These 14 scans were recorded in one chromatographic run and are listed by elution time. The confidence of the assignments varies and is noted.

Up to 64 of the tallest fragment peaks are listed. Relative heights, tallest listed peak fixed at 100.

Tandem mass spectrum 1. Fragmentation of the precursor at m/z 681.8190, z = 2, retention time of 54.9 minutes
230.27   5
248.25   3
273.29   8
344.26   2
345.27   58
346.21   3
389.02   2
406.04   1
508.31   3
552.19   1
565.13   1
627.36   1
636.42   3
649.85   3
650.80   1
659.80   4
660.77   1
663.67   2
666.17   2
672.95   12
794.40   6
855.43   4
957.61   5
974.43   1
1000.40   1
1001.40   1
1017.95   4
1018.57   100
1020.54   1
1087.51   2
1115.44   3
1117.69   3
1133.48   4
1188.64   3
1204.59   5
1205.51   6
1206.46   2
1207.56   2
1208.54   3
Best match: [TMT6plex]-N[Deamidated]YGTQYC[Carbamidomethyl]AR, confident, 99%
Chemical formula: C55[13C]4H88N15[15N]O19S
Observed mass: 1361.623 Da
Order not shown by the fragments: G3-Q5
Identified fragments: 345.27 = b1+ | 508.31 = b2+ | 672.95 = prec-H2O++ | 794.40 = b5+ | 855.43 = y7+ | 957.61 = b6+ | 1018.57 = y8+ | 1117.69 = b7+ | 1188.64 = b8+

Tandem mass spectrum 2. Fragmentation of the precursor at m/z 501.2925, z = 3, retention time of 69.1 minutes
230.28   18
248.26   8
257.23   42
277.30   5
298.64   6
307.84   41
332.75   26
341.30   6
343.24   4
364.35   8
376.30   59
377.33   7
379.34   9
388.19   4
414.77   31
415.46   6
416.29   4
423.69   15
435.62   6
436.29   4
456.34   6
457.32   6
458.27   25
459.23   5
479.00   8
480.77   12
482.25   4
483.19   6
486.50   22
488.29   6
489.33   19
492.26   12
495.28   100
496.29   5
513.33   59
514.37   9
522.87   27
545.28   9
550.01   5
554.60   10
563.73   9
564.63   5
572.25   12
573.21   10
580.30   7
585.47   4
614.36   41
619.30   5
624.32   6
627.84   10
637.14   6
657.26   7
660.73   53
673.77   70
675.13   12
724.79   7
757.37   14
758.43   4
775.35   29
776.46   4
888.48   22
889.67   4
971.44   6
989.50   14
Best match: [TMT6plex]-LN[Deamidated]SETITHK[TMT6plex], confident, 99%
Chemical formula: C60[13C]8H114N14[15N]2O21
Observed mass: 1500.856 Da
Order not shown by the fragments: none
Identified fragments: 257.23 = y2++ | 307.84 = y3++ | 343.24 = b1+ | 364.35 = y4++ | 376.30 = y1+ | 377.33 = y1+ 13C | 379.34 = b5-H2O++ | 388.19 = b5++ | 414.77 = y5++ | 458.27 = b2+ | 459.23 = b2+ 13C | 486.50 = b7-H2O++ | 513.33 = y2+ | 514.37 = y2+ 13C | 522.87 = y7++ | 545.28 = b3+ | 563.73 = b8++ | 580.30 = y8++ | 614.36 = y3+ | 757.37 = b5-H2O+ | 758.43 = b5-H2O+ 13C | 775.35 = b5+ | 776.46 = b5+ 13C | 888.48 = b6+ | 889.67 = b6+ 13C | 989.50 = b7+

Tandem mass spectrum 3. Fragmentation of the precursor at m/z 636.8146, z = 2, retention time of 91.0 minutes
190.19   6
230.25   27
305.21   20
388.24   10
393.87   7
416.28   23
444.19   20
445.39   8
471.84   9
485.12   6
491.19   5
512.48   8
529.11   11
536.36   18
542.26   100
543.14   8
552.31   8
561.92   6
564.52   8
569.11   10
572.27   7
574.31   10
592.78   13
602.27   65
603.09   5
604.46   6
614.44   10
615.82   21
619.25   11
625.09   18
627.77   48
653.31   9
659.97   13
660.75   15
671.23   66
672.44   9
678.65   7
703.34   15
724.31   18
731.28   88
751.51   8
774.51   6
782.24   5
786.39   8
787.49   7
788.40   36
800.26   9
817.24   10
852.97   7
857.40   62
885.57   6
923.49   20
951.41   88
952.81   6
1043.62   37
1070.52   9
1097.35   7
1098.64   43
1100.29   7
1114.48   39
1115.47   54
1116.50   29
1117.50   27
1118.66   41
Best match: [TMT6plex]-WGEQ[Deamidated]GYFR, confident, 99%
Chemical formula: C57[13C]4H82N13[15N]O16
Observed mass: 1271.615 Da
Order not shown by the fragments: none
Identified fragments: 305.21 = y2-NH3+ | 388.24 = a1+ | 416.28 = b1+ | 485.12 = y3+ | 542.26 = y4+ | 543.14 = y4+ 13C | 574.31 = a3+ | 602.27 = b3+ | 603.09 = b3+ 13C | 627.77 = prec-H2O++ | 653.31 = y5-H2O+ | 671.23 = y5+ | 703.34 = a4+ | 731.28 = b4+ | 782.24 = y6-H2O+ | 788.40 = b5+ | 800.26 = y6+ | 857.40 = y7+ | 951.41 = b6+ | 1070.52 = a7+ | 1098.64 = b7+

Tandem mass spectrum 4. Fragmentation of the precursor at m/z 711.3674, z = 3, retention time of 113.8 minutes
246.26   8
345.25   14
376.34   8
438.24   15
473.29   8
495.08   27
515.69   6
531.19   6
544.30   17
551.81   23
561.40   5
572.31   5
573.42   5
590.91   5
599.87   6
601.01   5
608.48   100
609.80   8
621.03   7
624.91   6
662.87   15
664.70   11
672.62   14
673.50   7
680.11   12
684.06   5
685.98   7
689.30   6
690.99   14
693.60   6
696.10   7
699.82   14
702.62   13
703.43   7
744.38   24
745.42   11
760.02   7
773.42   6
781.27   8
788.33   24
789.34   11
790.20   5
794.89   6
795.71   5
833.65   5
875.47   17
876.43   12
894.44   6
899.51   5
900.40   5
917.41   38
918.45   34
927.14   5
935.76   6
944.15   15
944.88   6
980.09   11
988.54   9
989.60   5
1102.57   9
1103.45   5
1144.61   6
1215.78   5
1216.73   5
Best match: [TMT6plex]-SDVGGVMLNIEN[Deamidated]EAQVAR, confident, 98%
Chemical formula: C86[13C]4H151N24[15N]O32S
Observed mass: 2131.080 Da
Order not shown by the fragments: S1-V3, G4-M7, N12-E13, A17-R18
Identified fragments: 246.26 = y2+ | 345.25 = y3+ | 438.24 = b7++ | 473.29 = y4+ | 515.69 = y9++ | 531.19 = b3+ | 544.30 = y5+ | 551.81 = b9++ | 608.48 = b10++ | 744.38 = b6+ or y13++ | 788.33 = y7+ | 789.34 = y7+ 13C | 794.89 = b13++ | 875.47 = b7+ | 876.43 = b7+ 13C | 894.44 = b15++ | 900.40 = y8-NH3+ | 917.41 = y8+ | 944.15 = b16++ | 988.54 = b8+ | 989.60 = b8+ 13C | 1102.57 = b9+ | 1103.45 = b9+ 13C | 1144.61 = y10+ | 1215.78 = b10+

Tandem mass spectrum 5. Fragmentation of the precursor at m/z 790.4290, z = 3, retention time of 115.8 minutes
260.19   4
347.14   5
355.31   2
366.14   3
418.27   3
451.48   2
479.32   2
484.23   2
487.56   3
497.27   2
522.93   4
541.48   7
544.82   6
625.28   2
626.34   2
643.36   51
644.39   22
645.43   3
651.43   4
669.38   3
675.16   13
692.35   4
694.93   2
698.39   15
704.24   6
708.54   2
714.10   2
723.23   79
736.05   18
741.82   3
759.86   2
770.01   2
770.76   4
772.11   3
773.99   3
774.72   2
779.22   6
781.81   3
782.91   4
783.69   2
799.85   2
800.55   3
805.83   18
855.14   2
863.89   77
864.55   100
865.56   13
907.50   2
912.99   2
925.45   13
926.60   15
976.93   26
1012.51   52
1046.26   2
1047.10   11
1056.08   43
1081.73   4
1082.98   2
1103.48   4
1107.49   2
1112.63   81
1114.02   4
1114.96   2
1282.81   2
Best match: [TMT6plex]-YVSLLPAADERPGQPQASLQ, confident, 99%
Chemical formula: C102[13C]4H170N27[15N]O33
Observed mass: 2368.265 Da
Order not shown by the fragments: Y1-L4, P6-E10, P12-Q14, P15-Q16, L19-Q20
Identified fragments: 260.19 = y2+ | 347.14 = y3+ | 418.27 = y4+ | 541.48 = y10++ | 625.28 = y6-H2O+ | 643.36 = y6+ | 644.39 = y6+ 13C | 692.35 = b4+ | 723.23 = b11++ | 773.99 = y15-H2O++ | 782.91 = y15++ | 855.14 = b14-H2O++ | 863.89 = b14++ | 907.50 = y9-H2O+ | 925.45 = y9+ | 976.93 = b16++ | 1012.51 = b17++ | 1081.73 = y10+

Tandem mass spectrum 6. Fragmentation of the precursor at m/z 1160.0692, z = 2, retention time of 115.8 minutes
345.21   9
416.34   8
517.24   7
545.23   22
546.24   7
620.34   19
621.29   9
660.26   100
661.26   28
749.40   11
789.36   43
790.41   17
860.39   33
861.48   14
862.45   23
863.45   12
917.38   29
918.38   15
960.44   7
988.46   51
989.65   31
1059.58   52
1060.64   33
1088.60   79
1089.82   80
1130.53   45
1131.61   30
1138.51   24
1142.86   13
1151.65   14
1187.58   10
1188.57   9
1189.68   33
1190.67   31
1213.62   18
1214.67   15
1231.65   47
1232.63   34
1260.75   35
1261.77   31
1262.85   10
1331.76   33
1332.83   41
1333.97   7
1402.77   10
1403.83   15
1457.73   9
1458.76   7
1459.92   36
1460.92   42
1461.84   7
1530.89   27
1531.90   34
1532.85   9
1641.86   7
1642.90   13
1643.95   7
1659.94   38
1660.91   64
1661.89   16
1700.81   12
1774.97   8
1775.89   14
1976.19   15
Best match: [TMT6plex]-DAEDEAGAAATPEIEINFAR, confident, 99%
Chemical formula: C96[13C]4H156N25[15N]O37
Observed mass: 2318.124 Da
Order not shown by the fragments: P12-E13, I16-R20
Identified fragments: 345.21 = b1+ | 416.34 = b2+ | 517.24 = a3+ | 545.23 = b3+ | 546.24 = b3+ 13C | 620.34 = y5+ | 621.29 = y5+ 13C | 660.26 = b4+ | 661.26 = b4+ 13C | 749.40 = y6+ | 789.36 = b5+ | 790.41 = b5+ 13C | 860.39 = b6+ | 861.48 = b6+ 13C | 862.45 = y7+ | 863.45 = y7+ 13C | 917.38 = b7+ | 918.38 = b7+ 13C | 960.44 = a8+ | 988.46 = b8+ | 989.65 = b8+ 13C | 1059.58 = b9+ | 1060.64 = b9+ 13C | 1088.60 = y9+ | 1130.53 = b10+ | 1131.61 = b10+ 13C | 1189.68 = y10+ | 1190.67 = y10+ 13C | 1213.62 = b11-H2O+ | 1214.67 = b11-H2O+ 13C | 1231.65 = b11+ | 1232.63 = b11+ 13C | 1260.75 = y11+ | 1261.77 = y11+ 13C | 1331.76 = y12+ | 1402.77 = y13+ | 1457.73 = b13+ | 1458.76 = b13+ 13C | 1459.92 = y14+ | 1530.89 = y15+ | 1641.86 = y16-H2O+ | 1642.90 = y16-NH3+ | 1643.95 = y16-NH3+ 13C | 1659.94 = y16+ | 1774.97 = y17+

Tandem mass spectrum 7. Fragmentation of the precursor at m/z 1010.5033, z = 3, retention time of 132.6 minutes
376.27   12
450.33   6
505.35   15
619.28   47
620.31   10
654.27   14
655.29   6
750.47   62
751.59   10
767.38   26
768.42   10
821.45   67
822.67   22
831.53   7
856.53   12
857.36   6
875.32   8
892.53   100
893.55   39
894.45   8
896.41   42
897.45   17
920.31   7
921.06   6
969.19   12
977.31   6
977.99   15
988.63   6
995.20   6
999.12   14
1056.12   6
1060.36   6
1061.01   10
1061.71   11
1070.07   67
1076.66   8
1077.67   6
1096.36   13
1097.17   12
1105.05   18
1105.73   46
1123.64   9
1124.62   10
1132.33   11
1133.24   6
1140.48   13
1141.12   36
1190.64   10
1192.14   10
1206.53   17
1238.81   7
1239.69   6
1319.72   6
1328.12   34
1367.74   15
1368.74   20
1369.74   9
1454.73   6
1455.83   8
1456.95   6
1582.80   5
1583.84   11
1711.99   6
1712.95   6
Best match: [TMT6plex]-GYGFIELN[Deamidated]DESQQQNAIAAMNEK[TMT6plex], possible, 60%; or [TMT6plex]-GYGFIELNDESQQ[Deamidated]QNAIAAMNEK[TMT6plex], unlikely, 10%; or [TMT6plex]-GYGFIELNDESQ[Deamidated]QQNAIAAMNEK[TMT6plex], unlikely, 10%; or [TMT6plex]-GYGFIELNDESQQQ[Deamidated]NAIAAMNEK[TMT6plex], unlikely, 10%
These differ only in where the modification sits.
Observed mass: 3028.488 Da
Identified fragments (top candidate): 376.27 = y1+ | 450.33 = b2+ | 505.35 = y2+ | 619.28 = y3+ | 620.31 = y3+ 13C | 654.27 = b4+ | 655.29 = b4+ 13C | 750.47 = y4+ | 751.59 = y4+ 13C | 767.38 = b5+ | 768.42 = b5+ 13C | 821.45 = y5+ | 831.53 = y13++ | 856.53 = b13++ | 875.32 = y6-NH3+ | 892.53 = y6+ | 893.55 = y6+ 13C | 896.41 = b6+ or y14++ | 920.31 = b14++ | 977.31 = b15++ | 988.63 = y7-NH3+ | 1076.66 = y8+ | 1077.67 = y8+ 13C | 1105.05 = b18++ | 1124.62 = b8+ | 1132.33 = y18++ | 1140.48 = b19++ | 1190.64 = y9+ | 1206.53 = b20++ | 1368.74 = b10+ | 1369.74 = b10+ 13C | 1455.83 = b11+ | 1456.95 = b11+ 13C | 1583.84 = b12+ | 1711.99 = b13+ | 1712.95 = b13+ 13C

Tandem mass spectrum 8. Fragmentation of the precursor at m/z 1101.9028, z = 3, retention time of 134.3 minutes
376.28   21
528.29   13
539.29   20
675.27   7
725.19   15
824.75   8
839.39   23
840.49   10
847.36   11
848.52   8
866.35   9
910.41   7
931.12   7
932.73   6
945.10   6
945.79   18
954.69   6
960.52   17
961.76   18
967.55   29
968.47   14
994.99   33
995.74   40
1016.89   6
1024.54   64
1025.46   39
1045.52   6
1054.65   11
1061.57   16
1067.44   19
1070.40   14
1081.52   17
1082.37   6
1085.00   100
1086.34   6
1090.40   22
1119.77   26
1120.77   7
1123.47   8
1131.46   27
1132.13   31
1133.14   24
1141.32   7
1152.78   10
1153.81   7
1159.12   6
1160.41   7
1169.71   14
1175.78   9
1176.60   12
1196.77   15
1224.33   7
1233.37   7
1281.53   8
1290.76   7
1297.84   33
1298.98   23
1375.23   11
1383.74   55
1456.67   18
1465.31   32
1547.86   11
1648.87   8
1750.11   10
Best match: [TMT6plex]-NLAFTALTNDQQ[Deamidated]TTGTVTTAGGANWYK[TMT6plex], possible, 45%; or [TMT6plex]-NLAFTALTNDQ[Deamidated]QTTGTVTTAGGANWYK[TMT6plex], possible, 40%; or [TMT6plex]-NLAFTALTN[Deamidated]DQQTTGTVTTAGGANWYK[TMT6plex], unlikely, 10%
These differ only in where the modification sits.
Observed mass: 3302.687 Da
Identified fragments (top candidate): 376.28 = y1+ | 528.29 = b3+ | 539.29 = y2+ | 675.27 = b4+ | 839.39 = y4+ | 840.49 = y4+ 13C | 847.36 = b6+ | 866.35 = b14-H2O++ | 910.41 = y5+ | 954.69 = b16++ | 960.52 = b7+ | 967.55 = y6+ | 968.47 = y6+ 13C | 994.99 = b17-H2O++ | 1024.54 = y7+ | 1025.46 = y7+ 13C | 1045.52 = b18-H2O++ | 1054.65 = b18++ | 1061.57 = b8+ | 1131.46 = b20-H2O++ | 1175.78 = b9+ | 1196.77 = y9+ | 1224.33 = b23-H2O++ | 1233.37 = b23++ | 1290.76 = b10+ | 1297.84 = y10+ | 1298.98 = y10+ 13C | 1547.86 = b12+ | 1648.87 = b13+

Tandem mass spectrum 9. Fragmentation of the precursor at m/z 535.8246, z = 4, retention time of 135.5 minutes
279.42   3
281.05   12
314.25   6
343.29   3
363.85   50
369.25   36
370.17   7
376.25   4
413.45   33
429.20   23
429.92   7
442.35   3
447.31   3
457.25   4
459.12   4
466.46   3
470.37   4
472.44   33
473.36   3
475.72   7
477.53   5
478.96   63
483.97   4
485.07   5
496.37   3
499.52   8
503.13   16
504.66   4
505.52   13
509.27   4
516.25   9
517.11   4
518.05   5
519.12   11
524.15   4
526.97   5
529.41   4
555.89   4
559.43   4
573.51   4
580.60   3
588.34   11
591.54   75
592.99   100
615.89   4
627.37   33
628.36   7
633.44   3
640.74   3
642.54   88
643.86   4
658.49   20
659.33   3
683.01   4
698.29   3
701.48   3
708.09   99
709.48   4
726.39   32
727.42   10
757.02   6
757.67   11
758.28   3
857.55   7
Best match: [TMT6plex]-LVGQVMVDLMVK[TMT6plex]PPR, confident, 99%
Chemical formula: C91[13C]8H172N22[15N]2O23S2
Observed mass: 2139.269 Da
Order not shown by the fragments: G3-Q4, D8-M10, V11-K12, P13-R15
Identified fragments: 343.29 = b1+ | 363.85 = y4++ or b5++ | 369.25 = y3+ | 370.17 = y3+ 13C | 413.45 = y5++ | 442.35 = b2+ | 472.44 = y10+++ | 478.96 = b7++ | 499.52 = b3+ or y11-H2O+++ | 505.52 = y11+++ | 592.99 = y8++ or b9++ | 627.37 = b4+ | 628.36 = b4+ 13C | 642.54 = y9++ | 658.49 = b10++ | 708.09 = y10++ or b11++ | 726.39 = y4+ or b5+ | 757.67 = y11++ | 857.55 = b6+

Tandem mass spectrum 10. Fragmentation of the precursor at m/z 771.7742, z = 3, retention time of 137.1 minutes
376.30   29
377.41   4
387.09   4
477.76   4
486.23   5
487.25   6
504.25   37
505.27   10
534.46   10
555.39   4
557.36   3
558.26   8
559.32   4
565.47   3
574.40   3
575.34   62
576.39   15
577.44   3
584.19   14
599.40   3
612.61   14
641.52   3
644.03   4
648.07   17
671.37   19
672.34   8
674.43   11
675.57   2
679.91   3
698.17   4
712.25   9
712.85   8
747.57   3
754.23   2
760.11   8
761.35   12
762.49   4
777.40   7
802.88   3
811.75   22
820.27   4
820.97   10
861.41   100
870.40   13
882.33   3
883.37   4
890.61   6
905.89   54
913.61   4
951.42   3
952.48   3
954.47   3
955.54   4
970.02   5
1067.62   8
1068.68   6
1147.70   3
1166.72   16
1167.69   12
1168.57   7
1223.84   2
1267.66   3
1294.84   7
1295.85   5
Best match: [TMT6plex]-LSQIPDALVGAEQ[Deamidated]SVAQK[TMT6plex], confident, 98%
Chemical formula: C96[13C]8H175N23[15N]2O33
Observed mass: 2312.301 Da
Order not shown by the fragments: L1-Q3, P5-D6
Identified fragments: 376.30 = y1+ | 377.41 = y1+ 13C | 487.25 = y2-NH3+ | 504.25 = y2+ | 505.27 = y2+ 13C | 534.46 = b8++ | 557.36 = y3-H2O+ | 558.26 = b3+ | 574.40 = y9++ | 575.34 = y3+ | 576.39 = y3+ 13C | 584.19 = b9++ | 612.61 = b10++ | 648.07 = b11++ | 671.37 = b4+ | 672.34 = b4+ 13C | 674.43 = y4+ | 675.57 = y4+ 13C | 712.25 = b12++ | 761.35 = y5+ | 762.49 = y5+ 13C | 861.41 = b15-H2O++ | 883.37 = b6+ | 890.61 = y6+ | 905.89 = b16++ | 954.47 = b7+ | 1067.62 = b8+ | 1068.68 = b8+ 13C | 1147.70 = y9+ | 1166.72 = b9+ | 1167.69 = b9+ 13C | 1223.84 = b10+ | 1294.84 = b11+ | 1295.85 = b11+ 13C

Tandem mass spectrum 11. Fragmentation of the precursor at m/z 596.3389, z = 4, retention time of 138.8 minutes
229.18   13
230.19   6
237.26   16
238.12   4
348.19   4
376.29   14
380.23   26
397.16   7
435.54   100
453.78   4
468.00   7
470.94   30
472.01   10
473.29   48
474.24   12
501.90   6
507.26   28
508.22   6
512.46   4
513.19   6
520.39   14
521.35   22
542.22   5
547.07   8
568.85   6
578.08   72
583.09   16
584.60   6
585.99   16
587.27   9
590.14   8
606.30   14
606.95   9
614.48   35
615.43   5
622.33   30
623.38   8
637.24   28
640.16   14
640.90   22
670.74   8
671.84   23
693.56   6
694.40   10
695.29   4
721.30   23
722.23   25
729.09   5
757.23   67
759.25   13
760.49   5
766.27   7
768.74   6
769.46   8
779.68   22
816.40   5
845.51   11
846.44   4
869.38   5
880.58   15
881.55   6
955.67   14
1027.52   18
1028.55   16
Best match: [TMT6plex]-GAALSTDPVLGMVAPPAMPK[TMT6plex] selected as M+1, confident, 99%
Chemical formula: C101[13C]8H183N23[15N]2O29S2
Observed mass: 2381.326 Da (M+1 peak)
Order not shown by the fragments: G1-L4, S5-D7, P8-L10, P15-M18
Identified fragments: 237.26 = y2++ | 376.29 = y1+ | 435.54 = y6++ | 470.94 = y7++ | 473.29 = y2+ | 474.24 = y2+ 13C | 520.39 = y8++ | 542.22 = b4+ | 568.85 = b10-H2O++ | 578.08 = b10++ | 585.99 = y9++ | 587.27 = y3-NH3+ | 606.30 = b11++ | 614.48 = y10++ | 671.84 = b12++ | 721.30 = b13++ | 757.23 = b14++ | 845.51 = b7+ | 846.44 = b7+ 13C | 869.38 = y6+ | 880.58 = b17-H2O++

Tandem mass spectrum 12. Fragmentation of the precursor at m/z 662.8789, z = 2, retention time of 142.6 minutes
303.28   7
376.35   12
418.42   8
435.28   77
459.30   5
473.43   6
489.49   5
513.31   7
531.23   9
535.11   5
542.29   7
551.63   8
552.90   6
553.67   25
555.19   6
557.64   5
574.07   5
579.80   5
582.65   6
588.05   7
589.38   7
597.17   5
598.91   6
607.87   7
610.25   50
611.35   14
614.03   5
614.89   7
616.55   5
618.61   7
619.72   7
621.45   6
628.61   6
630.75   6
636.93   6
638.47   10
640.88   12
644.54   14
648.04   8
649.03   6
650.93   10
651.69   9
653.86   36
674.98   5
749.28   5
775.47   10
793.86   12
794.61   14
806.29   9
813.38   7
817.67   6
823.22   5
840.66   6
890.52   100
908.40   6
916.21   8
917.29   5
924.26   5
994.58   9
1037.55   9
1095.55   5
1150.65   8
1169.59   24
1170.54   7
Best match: [TMT6plex]-TSLIMN[Deamidated]FLR, confident, 99%
Chemical formula: C57[13C]4H102N13[15N]O16S
Observed mass: 1323.743 Da
Order not shown by the fragments: none
Identified fragments: 303.28 = a1+ | 418.42 = b2+ | 435.28 = y3+ | 513.31 = b3-H2O+ | 531.23 = b3+ | 644.54 = b4+ | 653.86 = prec-H2O++ | 775.47 = b5+ | 794.61 = y6+ | 890.52 = b6+ | 994.58 = y8+ | 1037.55 = b7+ | 1150.65 = b8+

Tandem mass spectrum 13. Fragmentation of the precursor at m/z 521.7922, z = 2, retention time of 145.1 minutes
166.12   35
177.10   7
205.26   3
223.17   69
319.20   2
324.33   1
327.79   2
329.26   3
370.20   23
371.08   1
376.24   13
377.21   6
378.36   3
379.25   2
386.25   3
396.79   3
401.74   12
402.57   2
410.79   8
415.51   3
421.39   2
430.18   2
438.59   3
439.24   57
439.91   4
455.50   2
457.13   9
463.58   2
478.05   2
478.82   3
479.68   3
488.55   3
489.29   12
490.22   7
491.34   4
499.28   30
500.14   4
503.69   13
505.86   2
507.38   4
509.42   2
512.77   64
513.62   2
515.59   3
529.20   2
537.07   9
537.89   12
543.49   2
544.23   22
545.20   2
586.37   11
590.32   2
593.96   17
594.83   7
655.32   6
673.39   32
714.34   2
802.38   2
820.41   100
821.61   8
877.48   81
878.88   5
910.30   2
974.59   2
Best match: [TMT6plex]-VGISSFGF, confident, 99%
Chemical formula: C47[13C]4H76N9[15N]O13
Observed mass: 1041.570 Da
Order not shown by the fragments: none
Identified fragments: 166.12 = y1+ | 223.17 = y2+ | 329.26 = b1+ | 370.20 = y3+ | 371.08 = y3+ 13C | 386.25 = b2+ | 457.13 = y4+ | 499.28 = b3+ | 500.14 = b3+ 13C | 512.77 = prec-H2O++ | 544.23 = y5+ | 545.20 = y5+ 13C | 586.37 = b4+ | 655.32 = b5-H2O+ | 673.39 = b5+ | 714.34 = y7+ | 802.38 = b6-H2O+ | 820.41 = b6+ | 821.61 = b6+ 13C | 877.48 = b7+

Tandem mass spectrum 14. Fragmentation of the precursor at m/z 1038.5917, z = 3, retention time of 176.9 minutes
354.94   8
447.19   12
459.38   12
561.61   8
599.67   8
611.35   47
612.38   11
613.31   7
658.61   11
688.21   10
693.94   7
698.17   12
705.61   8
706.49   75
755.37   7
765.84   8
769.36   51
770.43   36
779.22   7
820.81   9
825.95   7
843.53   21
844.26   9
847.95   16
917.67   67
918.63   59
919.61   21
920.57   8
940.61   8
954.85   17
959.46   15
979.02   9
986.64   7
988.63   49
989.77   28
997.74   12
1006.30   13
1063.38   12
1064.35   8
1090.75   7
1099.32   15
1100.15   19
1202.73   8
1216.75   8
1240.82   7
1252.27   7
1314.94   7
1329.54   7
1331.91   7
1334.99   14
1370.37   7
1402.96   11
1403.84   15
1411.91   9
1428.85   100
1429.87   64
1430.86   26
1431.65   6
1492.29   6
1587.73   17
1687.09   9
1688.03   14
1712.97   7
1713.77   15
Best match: [TMT6plex]-NPAVPLQ[Deamidated]TYTIPSVAEDVAPFLIAK[TMT6plex], likely, 65%; or [TMT6plex]-N[Deamidated]PAVPLQTYTIPSVAEDVAPFLIAK[TMT6plex], unlikely, 15%; or another sequence or form, unlikely, 20%
These differ only in where the modification sits.
Observed mass: 3112.753 Da
Identified fragments (top candidate): 354.94 = b5++ | 447.19 = y2+ | 459.38 = y6++ | 611.35 = b4+ | 612.38 = b4+ 13C | 658.61 = b10++ | 843.53 = y14++ | 917.67 = y6+ | 988.63 = y7+ | 989.77 = y7+ 13C | 1063.38 = b18++ | 1099.32 = b19++ | 1202.73 = y9+ | 1252.27 = y21++ | 1331.91 = y10+ | 1402.96 = y11+ | 1428.85 = b11+ | 1429.87 = b11+ 13C

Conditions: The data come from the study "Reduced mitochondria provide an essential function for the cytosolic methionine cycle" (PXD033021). Species sampled: Paratrimastix pyriformis. Recorded for this sample: material: cells; tmt channels: differential centrifugation subcellular fractions (LOPIT). Cleavage enzyme: trypsin. Instrument and fragmentation method: Orbitrap Fusion, CID. MS2 resolution: low (0.5 m/z tolerance).